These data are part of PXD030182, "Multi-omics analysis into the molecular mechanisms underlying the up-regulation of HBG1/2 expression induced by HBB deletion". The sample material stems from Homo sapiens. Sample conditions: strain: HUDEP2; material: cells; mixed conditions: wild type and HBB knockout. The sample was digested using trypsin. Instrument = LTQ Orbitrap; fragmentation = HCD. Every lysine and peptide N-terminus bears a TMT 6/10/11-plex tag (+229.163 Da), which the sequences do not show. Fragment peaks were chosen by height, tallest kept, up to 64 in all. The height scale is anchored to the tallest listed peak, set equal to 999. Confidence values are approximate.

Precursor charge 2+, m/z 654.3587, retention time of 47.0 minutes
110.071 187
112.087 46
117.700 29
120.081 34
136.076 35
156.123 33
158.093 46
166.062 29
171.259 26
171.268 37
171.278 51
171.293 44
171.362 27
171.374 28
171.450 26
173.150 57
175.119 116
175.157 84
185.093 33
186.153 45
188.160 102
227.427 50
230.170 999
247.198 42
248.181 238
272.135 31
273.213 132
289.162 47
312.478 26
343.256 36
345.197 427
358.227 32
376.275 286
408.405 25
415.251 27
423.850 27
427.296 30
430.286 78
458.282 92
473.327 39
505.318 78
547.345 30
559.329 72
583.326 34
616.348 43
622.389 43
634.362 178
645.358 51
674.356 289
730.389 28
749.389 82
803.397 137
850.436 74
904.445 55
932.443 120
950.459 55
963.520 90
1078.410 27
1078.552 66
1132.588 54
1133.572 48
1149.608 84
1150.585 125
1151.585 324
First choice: DLTDEEK
Conf.: 0.99
Chemical formula: C50[13C]8H96N10[15N]2O21
Matched intensity: 53%
Bond coverage: 6 of 6
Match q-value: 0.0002
Protein's organism: Homo sapiens
Precursor neutral mass: 1306.703 Da
Residues whose order the peaks leave open: none
Labelled peaks: {"y1": 376.275, "y2": 505.318, "y3": 634.362, "y4": 749.389, "y5": 850.436, "y6": 963.520, "b1": 345.197, "b2": 458.282, "b3": 559.329, "b4": 674.356, "b5": 803.397, "b6": 932.443, "y3-H2O": 616.348, "a2": 430.286, "a6": 904.445, "precursor-H2O^2": 645.358, "tag ion": 230.170}